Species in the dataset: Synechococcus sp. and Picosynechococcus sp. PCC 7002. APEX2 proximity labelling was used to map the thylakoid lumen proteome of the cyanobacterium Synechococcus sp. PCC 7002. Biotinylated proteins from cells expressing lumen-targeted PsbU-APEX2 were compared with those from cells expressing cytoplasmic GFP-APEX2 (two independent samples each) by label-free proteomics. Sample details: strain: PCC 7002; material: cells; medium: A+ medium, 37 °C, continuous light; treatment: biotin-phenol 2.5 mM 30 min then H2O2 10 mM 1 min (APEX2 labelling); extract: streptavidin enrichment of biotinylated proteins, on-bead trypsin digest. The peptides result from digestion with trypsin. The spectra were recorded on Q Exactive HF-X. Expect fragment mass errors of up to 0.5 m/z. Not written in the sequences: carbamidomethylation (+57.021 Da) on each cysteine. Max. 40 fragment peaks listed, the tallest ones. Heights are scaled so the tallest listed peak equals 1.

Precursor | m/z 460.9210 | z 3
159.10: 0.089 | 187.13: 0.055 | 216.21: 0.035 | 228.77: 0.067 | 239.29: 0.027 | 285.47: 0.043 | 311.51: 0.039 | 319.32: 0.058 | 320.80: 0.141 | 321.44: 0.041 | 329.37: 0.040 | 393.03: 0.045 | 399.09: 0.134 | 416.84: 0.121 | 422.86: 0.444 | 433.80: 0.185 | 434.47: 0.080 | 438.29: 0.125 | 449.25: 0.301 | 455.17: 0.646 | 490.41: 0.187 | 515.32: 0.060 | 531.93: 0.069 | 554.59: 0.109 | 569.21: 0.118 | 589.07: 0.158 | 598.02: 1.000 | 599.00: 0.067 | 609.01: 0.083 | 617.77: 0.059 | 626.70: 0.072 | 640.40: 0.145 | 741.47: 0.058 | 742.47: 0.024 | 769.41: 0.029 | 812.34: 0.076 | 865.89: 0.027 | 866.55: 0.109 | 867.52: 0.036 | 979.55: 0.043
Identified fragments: 159.10 -> a2+, 187.13 -> b2+, 228.77 -> y4++, 285.47 -> y5++, 319.32 -> y3+, 320.80 -> y6++, 399.09 -> y11+++, 416.84 -> y12-H2O+++, 422.86 -> y12+++, 433.80 -> y8++, 438.29 -> y4-H2O+, 455.17 -> prec-H2O+++, 490.41 -> y9++, 515.32 -> b5+, 531.93 -> b10++, 554.59 -> y10++, 569.21 -> y5+, 589.07 -> y11-H2O++, 598.02 -> y11++, 609.01 -> b12-H2O++, 617.77 -> b12++, 640.40 -> y6+, 741.47 -> b7+, 742.47 -> b7+ 13C, 769.41 -> y7+, 812.34 -> b8+, 866.55 -> y8+, 867.52 -> y8+ 13C, 979.55 -> y9+
Suggested sequence: DASKLPEALHTAK
How sure: firm
Next best: none
Formula: C60H101N17O20 | Calculated mass: 1379.7409 Da | Intensity explained: 85% | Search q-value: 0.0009 | Precursor neutral mass: 1379.741 Da | Order not shown by the fragments: T11-A12